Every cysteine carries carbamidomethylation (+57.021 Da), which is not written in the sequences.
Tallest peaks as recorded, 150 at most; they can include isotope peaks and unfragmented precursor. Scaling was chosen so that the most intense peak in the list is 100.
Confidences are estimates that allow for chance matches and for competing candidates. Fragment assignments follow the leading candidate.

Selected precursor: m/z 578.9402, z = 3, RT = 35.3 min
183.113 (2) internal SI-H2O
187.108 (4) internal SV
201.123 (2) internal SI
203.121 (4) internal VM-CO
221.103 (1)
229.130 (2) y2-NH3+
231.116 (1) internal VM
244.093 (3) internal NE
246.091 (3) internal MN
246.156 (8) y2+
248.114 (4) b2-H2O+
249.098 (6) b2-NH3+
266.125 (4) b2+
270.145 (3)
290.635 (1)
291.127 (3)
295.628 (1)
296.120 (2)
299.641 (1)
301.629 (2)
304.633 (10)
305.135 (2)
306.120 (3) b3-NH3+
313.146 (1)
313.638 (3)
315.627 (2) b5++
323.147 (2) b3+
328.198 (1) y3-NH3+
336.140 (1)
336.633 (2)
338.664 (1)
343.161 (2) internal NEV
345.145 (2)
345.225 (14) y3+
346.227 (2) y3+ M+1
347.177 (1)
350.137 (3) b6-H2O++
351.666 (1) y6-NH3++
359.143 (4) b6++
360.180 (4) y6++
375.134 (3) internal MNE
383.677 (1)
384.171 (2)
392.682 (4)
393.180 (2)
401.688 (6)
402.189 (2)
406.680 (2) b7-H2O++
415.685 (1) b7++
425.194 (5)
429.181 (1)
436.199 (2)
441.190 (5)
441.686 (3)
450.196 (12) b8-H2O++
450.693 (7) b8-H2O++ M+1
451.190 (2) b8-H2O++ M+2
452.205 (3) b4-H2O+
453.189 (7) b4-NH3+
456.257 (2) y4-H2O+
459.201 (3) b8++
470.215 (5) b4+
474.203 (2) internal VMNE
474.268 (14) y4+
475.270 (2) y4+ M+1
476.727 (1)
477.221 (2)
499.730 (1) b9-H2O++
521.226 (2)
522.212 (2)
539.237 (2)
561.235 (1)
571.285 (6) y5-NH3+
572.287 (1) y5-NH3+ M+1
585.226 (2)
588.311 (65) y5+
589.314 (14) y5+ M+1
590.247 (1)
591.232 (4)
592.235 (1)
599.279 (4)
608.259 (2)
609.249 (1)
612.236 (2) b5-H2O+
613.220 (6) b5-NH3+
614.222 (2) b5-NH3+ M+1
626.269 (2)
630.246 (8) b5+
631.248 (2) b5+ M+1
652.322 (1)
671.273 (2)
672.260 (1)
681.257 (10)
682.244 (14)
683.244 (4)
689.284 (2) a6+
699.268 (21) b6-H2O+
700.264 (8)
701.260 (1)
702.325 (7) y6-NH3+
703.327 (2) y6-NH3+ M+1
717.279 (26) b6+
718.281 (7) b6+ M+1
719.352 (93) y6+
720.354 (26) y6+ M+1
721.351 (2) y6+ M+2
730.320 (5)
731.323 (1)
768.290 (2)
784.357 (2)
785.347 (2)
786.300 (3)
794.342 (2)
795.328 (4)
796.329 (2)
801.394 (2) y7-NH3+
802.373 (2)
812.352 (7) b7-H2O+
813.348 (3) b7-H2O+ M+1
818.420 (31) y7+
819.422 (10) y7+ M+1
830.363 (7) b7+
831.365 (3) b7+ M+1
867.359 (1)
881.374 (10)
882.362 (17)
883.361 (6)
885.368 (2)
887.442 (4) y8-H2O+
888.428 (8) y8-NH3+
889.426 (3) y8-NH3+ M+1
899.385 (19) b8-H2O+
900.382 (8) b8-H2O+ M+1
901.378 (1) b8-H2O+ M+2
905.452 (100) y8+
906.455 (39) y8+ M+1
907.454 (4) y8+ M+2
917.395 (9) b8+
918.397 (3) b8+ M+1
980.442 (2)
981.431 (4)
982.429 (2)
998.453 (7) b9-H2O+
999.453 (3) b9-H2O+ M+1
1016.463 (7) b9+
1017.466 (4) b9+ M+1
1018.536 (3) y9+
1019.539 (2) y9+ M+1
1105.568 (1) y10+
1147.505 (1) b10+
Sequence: QHGFCSISVMNEVAR
Confidence: 99%
Modifications: only the fixed ones | Mass error: +0.6 ppm | Bond coverage: 12 of 14 | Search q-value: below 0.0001 | Protein's organism: Chaetomium thermophilum | Order taken from the database: Q1-H2, A14-R15

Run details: Origin (species): Thermochaetoides thermophila. Conditions of this sample: material: purified mitochondrial complex I. Digest: trypsin. Mass spectrometer: Orbitrap Fusion Lumos. Fragmentation method: HCD.